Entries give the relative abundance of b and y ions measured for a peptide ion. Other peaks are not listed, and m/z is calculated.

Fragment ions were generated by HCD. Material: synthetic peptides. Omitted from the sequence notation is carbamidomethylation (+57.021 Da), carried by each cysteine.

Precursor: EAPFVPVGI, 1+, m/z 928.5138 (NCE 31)
189.123: 2 = y2; 201.087: 3 = b2; 288.192: 6 = y3; 298.140: 9 = b3; 385.245: 100 = y4; 445.208: 21 = b4; 484.313: 8 = y5; 544.277: 20 = b5; 641.329: 2 = b6; 728.434: 7 = y7

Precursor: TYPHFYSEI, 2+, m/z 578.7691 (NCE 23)
132.102: 37 = y1; 261.145: 5 = y2; 265.118: 39 = b2; 348.177: 5 = y3; 446.714: 3 = y7^2; 448.701: 2 = b7^2; 499.230: 8 = b4; 511.240: 1 = y4; 513.222: 15 = b8^2; 646.298: 5 = b5
658.308: 3 = y5; 795.367: 2 = y6; 809.362: 13 = b6; 892.420: 100 = y7; 896.394: 14 = b7; 1025.436: 54 = b8; 1055.483: 2 = y8

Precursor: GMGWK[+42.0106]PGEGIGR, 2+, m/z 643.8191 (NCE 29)
175.119: 1 = y1; 189.069: 2 = b2; 232.140: 3 = y2; 246.091: 2 = b3; 343.185: 1 = y7^2; 402.246: 5 = y4; 428.238: 8 = y8^2; 432.170: 4 = b4; 443.200: 1 = b8^2; 588.310: 4 = y6
602.276: 10 = b5; 685.363: 100 = y7; 756.350: 3 = b7; 855.468: 18 = y8; 1041.548: 2 = y9; 1098.569: 5 = y10

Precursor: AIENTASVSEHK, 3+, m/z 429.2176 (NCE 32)
147.113: 9 = y1; 185.128: 29 = b2; 250.627: 2 = y4^2; 284.172: 52 = y2; 300.161: 2 = y5^2; 314.171: 2 = b3; 343.677: 4 = y6^2; 379.196: 4 = y7^2; 413.214: 9 = y3; 428.214: 2 = b4
429.719: 5 = y8^2; 486.741: 4 = y9^2; 500.246: 66 = y4; 529.262: 12 = b5; 551.262: 5 = y10^2; 599.315: 33 = y5; 686.347: 100 = y6; 757.384: 41 = y7; 858.432: 26 = y8; 972.474: 6 = y9
1101.517: 2 = y10

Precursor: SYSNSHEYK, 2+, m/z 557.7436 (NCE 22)
147.113: 19 = y1; 251.103: 33 = b2; 310.176: 26 = y2; 338.135: 9 = b3; 432.696: 35 = y7^2; 439.219: 4 = y3; 514.228: 14 = y8^2; 539.210: 3 = b5; 576.278: 7 = y4; 663.310: 7 = y5
676.269: 6 = b6; 777.353: 14 = y6; 805.311: 26 = b7; 864.385: 100 = y7; 968.374: 12 = b8

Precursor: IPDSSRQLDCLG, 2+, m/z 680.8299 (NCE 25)
189.123: 4 = y2; 211.144: 4 = b2; 326.171: 3 = b3; 349.154: 8 = y3; 464.181: 2 = y4; 506.757: 3 = b9^2; 586.772: 49 = b10^2; 624.288: 100 = y11^2; 643.314: 26 = b11^2; 656.336: 2 = b6
784.395: 4 = b7; 861.425: 1 = y7; 897.479: 9 = b8; 948.457: 2 = y8; 1012.506: 12 = b9; 1035.489: 6 = y9; 1150.516: 15 = y10; 1172.536: 11 = b10; 1247.568: 13 = y11

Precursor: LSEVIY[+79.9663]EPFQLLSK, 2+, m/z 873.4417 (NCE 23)
147.113: 3 = y1; 201.123: 10 = b2; 234.145: 16 = y2; 330.166: 30 = b3; 347.229: 10 = y3; 429.234: 51 = b4; 460.313: 8 = y4; 542.318: 22 = b5; 588.372: 6 = y5; 659.328: 24 = y10^2
708.862: 31 = y11^2; 773.384: 9 = y12^2; 785.348: 14 = b6; 816.900: 6 = y13^2; 832.493: 46 = y7; 914.391: 15 = b7; 961.535: 36 = y8; 1204.565: 100 = y9; 1286.570: 4 = b10; 1317.649: 72 = y10
1399.655: 6 = b11; 1416.717: 17 = y11; 1512.739: 3 = b12

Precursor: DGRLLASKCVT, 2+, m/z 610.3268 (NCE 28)
120.066: 2 = y1; 219.134: 7 = y2; 329.157: 4 = b3; 379.165: 15 = y3; 421.248: 4 = b8^2; 442.241: 3 = b4; 501.263: 87 = b9^2; 507.260: 4 = y4; 550.798: 100 = b10^2; 552.813: 29 = y10^2
555.325: 17 = b5; 594.292: 5 = y5; 626.362: 20 = b6; 665.329: 4 = y6; 713.394: 14 = b7; 841.489: 31 = b8; 1001.520: 3 = b9

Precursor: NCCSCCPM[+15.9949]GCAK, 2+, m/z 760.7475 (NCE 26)
147.113: 10 = y1; 218.150: 18 = y2; 275.081: 65 = b2; 378.181: 9 = y3; 435.112: 30 = b3; 435.202: 33 = y4; 500.179: 2 = y8^2; 522.144: 10 = b4; 543.695: 2 = y9^2; 582.237: 5 = y5
623.711: 19 = y10^2; 679.290: 100 = y6; 682.174: 10 = b5; 703.726: 42 = y11^2; 839.321: 46 = y7; 842.205: 9 = b6; 999.352: 40 = y8; 1086.384: 69 = y9; 1143.314: 1 = b9; 1246.414: 87 = y10
1303.345: 4 = b10; 1374.382: 3 = b11

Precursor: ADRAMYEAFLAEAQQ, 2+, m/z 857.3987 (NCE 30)
147.076: 80 = y1; 275.135: 48 = y2; 343.172: 5 = b3; 346.172: 29 = y3; 414.210: 3 = b4; 454.700: 15 = b8^2; 475.215: 10 = y4; 528.234: 45 = b9^2; 545.250: 15 = b5; 546.252: 16 = y5
584.776: 36 = b10^2; 620.295: 22 = b11^2; 659.336: 8 = y6; 684.816: 7 = b12^2; 708.313: 11 = b6; 837.356: 37 = b7; 908.393: 51 = b8; 1055.462: 100 = b9; 1168.546: 73 = b10; 1169.547: 30 = y10
1239.583: 61 = b11; 1368.625: 76 = b12; 1439.662: 50 = b13; 1567.721: 18 = b14

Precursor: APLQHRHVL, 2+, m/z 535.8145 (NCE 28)
169.097: 21 = b2; 231.170: 7 = y2; 282.181: 8 = b3; 331.198: 2 = y5^2; 368.229: 9 = y3; 395.228: 8 = y6^2; 410.240: 12 = b4; 420.733: 55 = b7^2; 451.770: 19 = y7^2; 470.267: 98 = b8^2
500.296: 100 = y8^2; 524.330: 20 = y4; 547.299: 7 = b5; 661.389: 54 = y5; 703.400: 14 = b6; 789.448: 37 = y6; 840.459: 17 = b7; 902.532: 33 = y7; 999.585: 3 = y8

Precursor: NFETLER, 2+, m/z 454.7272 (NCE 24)
175.119: 7 = y1; 262.119: 24 = b2; 304.162: 10 = y2; 391.161: 10 = b3; 397.706: 7 = y6^2; 417.246: 12 = y3; 492.209: 1 = b4; 518.293: 53 = y4; 647.336: 100 = y5; 794.404: 7 = y6